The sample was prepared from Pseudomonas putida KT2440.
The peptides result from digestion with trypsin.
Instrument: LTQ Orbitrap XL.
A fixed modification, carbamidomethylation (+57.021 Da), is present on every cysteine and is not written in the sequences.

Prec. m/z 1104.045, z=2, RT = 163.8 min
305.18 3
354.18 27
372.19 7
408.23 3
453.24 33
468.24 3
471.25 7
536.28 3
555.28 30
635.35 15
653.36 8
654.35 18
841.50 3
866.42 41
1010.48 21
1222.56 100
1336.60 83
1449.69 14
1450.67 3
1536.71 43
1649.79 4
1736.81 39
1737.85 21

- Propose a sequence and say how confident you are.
  GGGVTVSLSINPDGSPDVSYTGK (confidence 0.99)

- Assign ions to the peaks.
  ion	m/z
y3 +TGK	305.18
y4 +Y	468.24
y5 +S	555.28
y6 +V	654.35
y8 +PD	866.42
y10 +GS	1010.48
y12 +PD	1222.56
y13 +N	1336.60
y14 +I	1449.69
y15 +S	1536.71
y16 +L	1649.79
y17 +S	1736.81
b5	372.19
b6 +V	471.25
b5-H2O	354.18
b6-H2O	453.24
b8-H2O	653.36